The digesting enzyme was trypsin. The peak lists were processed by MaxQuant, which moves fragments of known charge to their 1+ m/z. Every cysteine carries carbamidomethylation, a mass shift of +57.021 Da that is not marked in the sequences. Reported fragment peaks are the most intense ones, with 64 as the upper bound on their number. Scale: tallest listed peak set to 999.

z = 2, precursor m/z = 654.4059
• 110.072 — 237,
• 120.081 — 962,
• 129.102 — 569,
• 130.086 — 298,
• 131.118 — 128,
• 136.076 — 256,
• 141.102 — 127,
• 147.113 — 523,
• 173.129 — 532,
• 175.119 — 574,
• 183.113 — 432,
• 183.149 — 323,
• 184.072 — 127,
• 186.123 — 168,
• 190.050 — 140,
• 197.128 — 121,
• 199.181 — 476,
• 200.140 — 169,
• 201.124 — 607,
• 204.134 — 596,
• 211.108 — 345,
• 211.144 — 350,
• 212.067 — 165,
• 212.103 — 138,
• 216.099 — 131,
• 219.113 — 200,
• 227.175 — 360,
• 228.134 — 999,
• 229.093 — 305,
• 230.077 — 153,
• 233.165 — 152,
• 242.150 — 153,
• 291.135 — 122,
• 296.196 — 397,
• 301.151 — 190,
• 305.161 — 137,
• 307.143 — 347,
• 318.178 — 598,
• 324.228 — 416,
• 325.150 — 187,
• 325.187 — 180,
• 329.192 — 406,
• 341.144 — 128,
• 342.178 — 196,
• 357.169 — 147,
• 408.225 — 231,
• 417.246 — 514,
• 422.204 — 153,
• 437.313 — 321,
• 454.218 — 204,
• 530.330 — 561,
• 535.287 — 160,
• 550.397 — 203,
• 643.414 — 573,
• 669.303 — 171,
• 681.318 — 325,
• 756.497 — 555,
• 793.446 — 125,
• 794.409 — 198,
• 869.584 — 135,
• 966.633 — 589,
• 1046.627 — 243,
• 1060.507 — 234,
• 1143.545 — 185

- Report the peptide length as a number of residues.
  The peptide has 12 residues.

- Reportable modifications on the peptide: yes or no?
  Nope.

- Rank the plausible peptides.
  #1 INNPLLLLVNGK 99%

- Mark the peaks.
  228.134 [b2]; 318.178 [y3]; 204.134 [y2]; 966.633 [y9]; 643.414 [y6]; 129.102 [y1-H2O]; 530.330 [y5]; 756.497 [y7]; 147.113 [y1]; 417.246 [y4]; 324.228 [internal PLL]; 211.108 [b2-NH3]; 437.313 [internal PLLL]; 130.086 [y1-NH3]; 550.397 [internal PLLLL]; 342.178 [b3]; 301.151 [y3-NH3]; 325.150 [b3-NH3]; 325.187 [internal NPL]; 200.140 [a2]; 186.123 [y2-H2O]; 535.287 [b5-NH3]; 422.204 [b4-NH3]; 869.584 [y8]

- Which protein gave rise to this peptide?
  Tetratricopeptide repeat protein 5 (LOC118271204, A0A9R0D791, Spodoptera frugiperda), residues 420 to 431 (not unique: other genes encoding it, 1).

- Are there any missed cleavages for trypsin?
  No site was missed.

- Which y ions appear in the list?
  y1, y2, y3, y4, y5, y6, y7, y8 and y9.